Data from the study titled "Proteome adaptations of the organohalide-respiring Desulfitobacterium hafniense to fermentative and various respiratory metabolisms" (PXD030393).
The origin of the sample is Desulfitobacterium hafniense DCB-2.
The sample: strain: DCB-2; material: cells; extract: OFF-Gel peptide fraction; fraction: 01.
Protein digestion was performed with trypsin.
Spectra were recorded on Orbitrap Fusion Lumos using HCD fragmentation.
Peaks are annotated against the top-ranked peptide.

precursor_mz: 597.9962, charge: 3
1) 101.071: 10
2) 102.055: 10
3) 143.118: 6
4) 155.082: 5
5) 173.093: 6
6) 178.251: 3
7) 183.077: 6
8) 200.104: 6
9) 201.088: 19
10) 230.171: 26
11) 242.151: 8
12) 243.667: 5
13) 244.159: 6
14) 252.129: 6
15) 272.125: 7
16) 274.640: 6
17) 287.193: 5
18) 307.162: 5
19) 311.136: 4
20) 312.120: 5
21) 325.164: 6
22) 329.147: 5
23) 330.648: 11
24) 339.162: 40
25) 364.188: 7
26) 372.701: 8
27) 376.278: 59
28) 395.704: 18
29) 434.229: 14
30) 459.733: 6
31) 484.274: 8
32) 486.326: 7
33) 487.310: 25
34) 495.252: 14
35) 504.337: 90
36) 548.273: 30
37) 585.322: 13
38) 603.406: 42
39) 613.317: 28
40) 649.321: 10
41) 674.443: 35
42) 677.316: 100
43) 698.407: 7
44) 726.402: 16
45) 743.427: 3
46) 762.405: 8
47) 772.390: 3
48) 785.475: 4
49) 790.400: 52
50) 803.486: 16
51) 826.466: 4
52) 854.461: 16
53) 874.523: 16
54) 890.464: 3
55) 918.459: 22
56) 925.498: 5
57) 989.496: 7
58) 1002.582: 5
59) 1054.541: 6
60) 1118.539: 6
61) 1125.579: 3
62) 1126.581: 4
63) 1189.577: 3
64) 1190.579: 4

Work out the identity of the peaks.
376.278 y1+ +K[TMT6plex]
504.337 y2+ +Q
603.406 y3+ +V
674.443 y4+ +A
803.486 y5+ +E
874.523 y6+ +A
1002.582 y7+ +Q
287.193 b1+ +[TMT6plex]-G
434.229 b2+ +M[Oxidation]
548.273 b3+ +N
677.316 b4+ +E
790.400 b5+ +L
918.459 b6+ +Q
989.496 b7+ +A
1118.539 b8+ +E
1189.577 b9+ +A
486.326 y2-H2O+
487.310 y2-NH3+
244.159 y2-NH3++
785.475 y5-H2O+
484.274 b3-CH4SO+
613.317 b4-CH4SO+
726.402 b5-CH4SO+
772.390 b5-H2O+
854.461 b6-CH4SO+
925.498 b7-CH4SO+
1054.541 b8-CH4SO+
1125.579 b9-CH4SO+
649.321 a4+
762.405 a5+
890.464 a6+
173.093 int. AE-CO
183.077 int. AE-H2O
200.104 int. QA
201.088 int. AE
242.151 int. LQ
272.125 int. AEA
311.136 int. QAE-H2O
329.147 int. QAE
101.071 Q immonium
102.055 E immonium
230.171 cleaved tag
1126.581 b9-CH4SO+ isotope
1190.579 b9+ isotope

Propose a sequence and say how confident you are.
[TMT6plex]-GM[Oxidation]NELQAEAVQK[TMT6plex]
Estimated confidence: 0.99

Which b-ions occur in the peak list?
b1, b2, b3, b4, b5, b6, b7, b8 and b9.

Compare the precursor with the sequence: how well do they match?
We calculate m/z 597.9940, so the error is +3.6 ppm.

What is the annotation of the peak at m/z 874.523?
Peak at m/z 874.523, assigned y6+: the last 6 residues (AEAVQK), charge 1+.